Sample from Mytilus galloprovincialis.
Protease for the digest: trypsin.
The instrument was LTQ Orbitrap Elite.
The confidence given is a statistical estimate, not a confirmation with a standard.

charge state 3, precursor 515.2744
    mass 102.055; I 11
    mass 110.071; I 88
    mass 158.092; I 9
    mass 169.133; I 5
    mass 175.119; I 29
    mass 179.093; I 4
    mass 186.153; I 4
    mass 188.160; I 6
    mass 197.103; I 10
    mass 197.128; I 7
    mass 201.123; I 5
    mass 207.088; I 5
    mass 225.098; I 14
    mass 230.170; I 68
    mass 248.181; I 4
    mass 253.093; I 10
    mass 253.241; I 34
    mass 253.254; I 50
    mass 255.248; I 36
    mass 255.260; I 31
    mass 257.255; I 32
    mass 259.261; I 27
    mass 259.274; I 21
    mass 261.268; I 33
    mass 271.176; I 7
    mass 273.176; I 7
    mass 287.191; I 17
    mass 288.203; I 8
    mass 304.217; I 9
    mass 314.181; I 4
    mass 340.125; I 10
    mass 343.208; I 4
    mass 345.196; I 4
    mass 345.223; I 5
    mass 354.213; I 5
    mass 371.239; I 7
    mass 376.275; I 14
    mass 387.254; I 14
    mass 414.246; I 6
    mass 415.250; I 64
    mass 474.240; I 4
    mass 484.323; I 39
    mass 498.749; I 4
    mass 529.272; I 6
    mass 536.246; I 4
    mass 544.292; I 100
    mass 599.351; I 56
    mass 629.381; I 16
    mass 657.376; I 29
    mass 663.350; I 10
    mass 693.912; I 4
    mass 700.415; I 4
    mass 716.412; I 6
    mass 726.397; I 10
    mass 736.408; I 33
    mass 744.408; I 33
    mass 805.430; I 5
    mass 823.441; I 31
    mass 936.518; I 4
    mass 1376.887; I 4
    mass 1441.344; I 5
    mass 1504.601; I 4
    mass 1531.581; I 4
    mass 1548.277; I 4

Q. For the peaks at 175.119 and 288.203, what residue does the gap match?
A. Observed 113.084, residue mass 113.084, matched to leucine or isoleucine (L/I).

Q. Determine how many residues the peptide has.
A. 11 amino acid residues.

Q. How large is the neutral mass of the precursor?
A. 1542.801 Da, the result of (m/z minus 1.00728) times 3.

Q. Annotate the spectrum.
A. 102.06 is imm E | 110.07 is imm H | 158.09 is y1-NH3 | 175.12 is y1 | 230.17 is tag ion | 271.18 is y2-NH3 | 287.19 is b1 | 288.20 is y2 | 340.13 is internal SHD | 371.24 is y3-CH4SO | 387.25 is a2 | 415.25 is b2 | 484.32 is y4-CH4SO | 498.75 is b7++ | 544.29 is b3 | 599.35 is y5-CH4SO | 629.38 is a4 | 657.38 is b4 | 663.35 is y5 | 716.41 is a5 | 726.40 is b5-H2O | 736.41 is y6-CH4SO | 744.41 is b5 | 823.44 is y7-CH4SO

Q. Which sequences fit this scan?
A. [TMT6plex]-GQEISHDLM[Oxidation]LR
Certainty: 99%
Runners-up: n/a

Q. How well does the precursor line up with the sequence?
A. The calculated m/z is 515.2748, so the error is -0.9 ppm.